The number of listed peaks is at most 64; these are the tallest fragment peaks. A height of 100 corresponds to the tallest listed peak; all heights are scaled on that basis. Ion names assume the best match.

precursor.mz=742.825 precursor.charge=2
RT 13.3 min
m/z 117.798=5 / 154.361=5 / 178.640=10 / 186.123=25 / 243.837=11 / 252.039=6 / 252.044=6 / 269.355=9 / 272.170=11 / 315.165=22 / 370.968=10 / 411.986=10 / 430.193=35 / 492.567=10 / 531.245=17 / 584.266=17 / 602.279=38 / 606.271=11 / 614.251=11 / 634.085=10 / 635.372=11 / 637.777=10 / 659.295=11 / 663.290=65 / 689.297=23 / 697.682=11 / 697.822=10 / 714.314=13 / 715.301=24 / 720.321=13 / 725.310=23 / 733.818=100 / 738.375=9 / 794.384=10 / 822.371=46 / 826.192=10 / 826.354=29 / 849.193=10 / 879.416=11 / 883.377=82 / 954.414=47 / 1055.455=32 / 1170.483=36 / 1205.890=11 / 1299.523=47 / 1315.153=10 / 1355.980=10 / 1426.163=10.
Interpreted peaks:
272.170: y2
606.271: y5
663.290: y6
826.354: y7
883.377: y8
954.414: y9
1055.455: y10
1170.483: y11
1299.523: y12
714.314: y13(2+)
186.123: b2
315.165: b3
430.193: b4
531.245: b5
602.279: b6
659.295: b7
822.371: b8
584.266: b6-H2O
733.818: precursor-H2O(2+)
Proposed sequence: GKEDTAGYGSC(+57.02)SPR
Posterior probability: 99%
Modifications: carbamidomethylation on C11 | Formula: C59H93N19O24S | Theoretical neutral mass: 1483.6362 Da | Neutral mass: 1483.635 Da | Order not shown by the fragments: S10-S12, P13-R14

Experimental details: The sample: run type: standard. Acquired with HCD fragmentation. Sample: chemically synthesised peptides.